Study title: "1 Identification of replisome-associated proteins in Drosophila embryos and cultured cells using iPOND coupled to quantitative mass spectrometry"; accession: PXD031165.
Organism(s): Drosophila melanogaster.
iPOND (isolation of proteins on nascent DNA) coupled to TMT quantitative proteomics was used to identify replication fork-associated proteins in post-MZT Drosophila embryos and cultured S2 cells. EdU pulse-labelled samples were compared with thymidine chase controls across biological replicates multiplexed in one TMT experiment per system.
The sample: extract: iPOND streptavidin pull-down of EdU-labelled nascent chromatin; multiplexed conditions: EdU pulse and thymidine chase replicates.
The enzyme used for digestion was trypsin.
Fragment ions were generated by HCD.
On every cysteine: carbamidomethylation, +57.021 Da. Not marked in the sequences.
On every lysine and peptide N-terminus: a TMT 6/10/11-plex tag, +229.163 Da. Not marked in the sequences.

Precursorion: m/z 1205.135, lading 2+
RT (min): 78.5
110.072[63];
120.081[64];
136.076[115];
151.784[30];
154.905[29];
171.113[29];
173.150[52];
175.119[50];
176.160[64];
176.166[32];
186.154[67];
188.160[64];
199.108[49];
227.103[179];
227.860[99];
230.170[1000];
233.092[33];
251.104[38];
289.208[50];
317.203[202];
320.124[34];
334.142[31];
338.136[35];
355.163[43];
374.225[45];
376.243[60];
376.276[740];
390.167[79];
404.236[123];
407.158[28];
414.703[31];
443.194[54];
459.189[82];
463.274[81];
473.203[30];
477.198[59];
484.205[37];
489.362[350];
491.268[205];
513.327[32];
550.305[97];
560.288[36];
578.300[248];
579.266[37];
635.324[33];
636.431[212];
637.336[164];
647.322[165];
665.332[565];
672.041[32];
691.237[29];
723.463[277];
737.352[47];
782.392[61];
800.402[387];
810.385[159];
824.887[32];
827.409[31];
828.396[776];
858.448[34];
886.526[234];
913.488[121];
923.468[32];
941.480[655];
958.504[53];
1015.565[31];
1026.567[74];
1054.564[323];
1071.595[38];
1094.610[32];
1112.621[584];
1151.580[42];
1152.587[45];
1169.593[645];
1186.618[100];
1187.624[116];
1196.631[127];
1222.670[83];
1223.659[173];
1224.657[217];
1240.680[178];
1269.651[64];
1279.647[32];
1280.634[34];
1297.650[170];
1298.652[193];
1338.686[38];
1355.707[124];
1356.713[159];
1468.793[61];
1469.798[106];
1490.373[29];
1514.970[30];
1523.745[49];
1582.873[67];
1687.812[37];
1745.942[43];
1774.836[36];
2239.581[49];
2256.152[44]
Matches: {"SSSSSYLIDQPEYSFLK": "99%"}
From protein: aldehyde dehydrogenase (NAD(+)) (Aldh7A1, Q8SXQ1); Residues: 25-41; Measured neutral mass: 2408.255 Da; Termini: one end was not made by the enzyme
Annotated peaks: imm F (120.081), imm Y (136.076), internal-PE-CO (199.108), internal-PE (227.103), intact tag (230.170), internal-SY-H2O (233.092), internal-SY (251.104), a1 (289.208), b1 (317.203), internal-SSY-H2O (320.124), internal-SSY (338.136), internal-QPE (355.163), a2 (376.243), y1 (376.276), internal-PEY (390.167), b2 (404.236), a3 (463.274), internal-PEYS (477.198), y2 (489.362), b3 (491.268), a4 (550.305), b4-H2O (560.288), b4 (578.300), y3 (636.431), a5 (637.336), b5-H2O (647.322), b5 (665.332), y4 (723.463), internal-PEYSFL (737.352), a6 (800.402), b6-H2O (810.385), b6 (828.396), y5 (886.526), a7 (913.488), b7-H2O (923.468), b7 (941.480), y6 (1015.565), a8 (1026.567), b8 (1054.564), y7-H2O (1094.610), y7 (1112.621), b9-H2O (1151.580), b9-H2O 13C (1152.587), b9 (1169.593), precursor-NH3(2+) (1196.631), y8-H2O (1222.670), y8-NH3 (1223.659), y8-NH3 13C (1224.657), y8 (1240.680), a10 (1269.651), b10-H2O (1279.647), b10-NH3 (1280.634), b10 (1297.650), b10 13C (1298.652), y9-NH3 (1338.686), y9 (1355.707), y9 13C (1356.713), y10 (1468.793), y10 13C (1469.798), b12 (1523.745)